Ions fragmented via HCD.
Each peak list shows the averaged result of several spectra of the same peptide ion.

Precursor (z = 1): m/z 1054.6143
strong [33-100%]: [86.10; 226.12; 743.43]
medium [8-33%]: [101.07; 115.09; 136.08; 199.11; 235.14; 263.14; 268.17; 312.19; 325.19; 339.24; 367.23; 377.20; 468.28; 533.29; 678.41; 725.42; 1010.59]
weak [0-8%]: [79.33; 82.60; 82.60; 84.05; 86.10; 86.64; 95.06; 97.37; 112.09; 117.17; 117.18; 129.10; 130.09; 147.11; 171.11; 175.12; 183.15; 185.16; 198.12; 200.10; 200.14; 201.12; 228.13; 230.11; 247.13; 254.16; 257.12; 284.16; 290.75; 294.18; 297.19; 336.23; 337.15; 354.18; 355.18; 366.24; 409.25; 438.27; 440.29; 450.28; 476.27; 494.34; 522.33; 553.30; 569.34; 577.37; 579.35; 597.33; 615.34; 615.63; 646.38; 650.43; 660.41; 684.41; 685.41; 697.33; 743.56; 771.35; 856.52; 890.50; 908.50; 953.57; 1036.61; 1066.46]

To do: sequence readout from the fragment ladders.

The 1+ precursor ion, m/z 1054.6143, has neutral mass 1053.607 Da.

With water plus a proton (19.018) as the starting point, the y ladder from the C-terminus reads:
y1 147.11: +128.09 = K
y3 377.20: +230.09 = tentatively E + T, or M + V, order unknown
y4 476.27: +99.07 = V
y5 533.29: +57.02 = G
y6 646.38: +113.09 = L/I
y7 743.43: +97.05 = P
y8 856.52: +113.09 = L/I
y9 953.57: +97.05 = P
End of the y ladder to MH+: 101.04 = T

b ions in order from the N-terminus, measured from a proton (1.007):
b2 199.11: +198.10 = tentatively P + T, order unknown
b3 312.19: +113.08 = L/I
b4 409.25: +97.06 = P
b5 522.33: +113.08 = L/I
b6 579.35: +57.02 = G
b7 678.41: +99.06 = V
b9 908.50: +230.09 = tentatively E + T, or M + V, order unknown
From the last b ion up to MH+ less water: 128.10 = K

These singly charged ions give only part of the sequence: TPLPLGV[230.09 Da]K. L is written for L/I.

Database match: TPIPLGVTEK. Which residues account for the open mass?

230.09 Da is TE, whose residues add up to 230.090.
Total: 1053.607 Da calculated, 1053.607 Da from the precursor.

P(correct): 99%
Ions assigned: 84.05 imm(E-18) | 86.10 imm(L/I) | 129.10 y1-18 | 147.11 y1 | 171.11 a2 | 199.11 b2 | 201.12 internal-VT | 268.17 internal-PLG | 312.19 b3 | 367.23 internal-PLGV | 377.20 y3 | 409.25 b4 | 468.28 internal-PLGVT | 476.27 y4 | 522.33 b5 | 533.29 y5 | 577.37 internal-PIPLGV | 579.35 b6 | 597.33 internal-PLGVTE | 646.38 y6 | 650.43 a7 | 660.41 b7-18 | 678.41 b7 | 725.42 y7-18 | 743.43 y7 | 856.52 y8 | 890.50 b9-18 | 908.50 b9 | 953.57 y9 | 1036.61 parent-18